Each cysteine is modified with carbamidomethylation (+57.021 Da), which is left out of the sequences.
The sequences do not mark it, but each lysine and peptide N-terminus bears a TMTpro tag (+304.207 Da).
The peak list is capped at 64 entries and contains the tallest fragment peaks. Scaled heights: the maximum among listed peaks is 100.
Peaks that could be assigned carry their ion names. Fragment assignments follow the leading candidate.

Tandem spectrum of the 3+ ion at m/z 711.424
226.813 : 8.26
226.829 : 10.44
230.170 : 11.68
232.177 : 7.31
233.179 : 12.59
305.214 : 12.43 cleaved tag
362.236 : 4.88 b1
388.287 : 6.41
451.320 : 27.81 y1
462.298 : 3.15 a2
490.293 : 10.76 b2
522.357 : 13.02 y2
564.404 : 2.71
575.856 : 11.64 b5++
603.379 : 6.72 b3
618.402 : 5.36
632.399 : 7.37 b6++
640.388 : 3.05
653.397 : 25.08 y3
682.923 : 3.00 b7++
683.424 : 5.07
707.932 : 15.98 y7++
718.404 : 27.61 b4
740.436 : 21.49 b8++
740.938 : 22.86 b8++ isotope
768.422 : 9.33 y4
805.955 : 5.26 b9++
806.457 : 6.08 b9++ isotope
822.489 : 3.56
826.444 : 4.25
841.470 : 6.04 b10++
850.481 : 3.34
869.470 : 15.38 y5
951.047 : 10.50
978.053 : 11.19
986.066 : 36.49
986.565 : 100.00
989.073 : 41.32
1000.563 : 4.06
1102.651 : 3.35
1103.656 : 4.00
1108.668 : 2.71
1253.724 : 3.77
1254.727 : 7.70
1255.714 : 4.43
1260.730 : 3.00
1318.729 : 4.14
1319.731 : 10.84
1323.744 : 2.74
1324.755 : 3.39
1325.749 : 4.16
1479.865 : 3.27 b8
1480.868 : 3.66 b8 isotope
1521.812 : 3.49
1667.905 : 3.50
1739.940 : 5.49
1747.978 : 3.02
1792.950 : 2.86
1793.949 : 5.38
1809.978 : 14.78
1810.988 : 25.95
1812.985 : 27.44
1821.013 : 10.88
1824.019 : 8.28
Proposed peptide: GQLDKLTDMAK
Probability correct: 0.99
Molecular formula: C75[13C]21H165N17[15N]6O27S; Monoisotopic mass: 2131.2493 Da; Share of listed intensity explained: 37%; Bond coverage: 10 of 10; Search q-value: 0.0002; From protein: Aspartate--tRNA(Asp/Asn) ligase (aspS, Q6MI59); Protein positions: 376-386; Residues whose order the peaks leave open: none

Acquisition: The sample comes from Bdellovibrio bacteriovorus HD100. Recorded for this sample: strain: HD100 and K-12 MG1655; material: cell pellet; genotype: wild type; medium: Ca/HEPES buffer. Proteolysis: trypsin. The mass spectrometer used for acquisition was Orbitrap Fusion Lumos.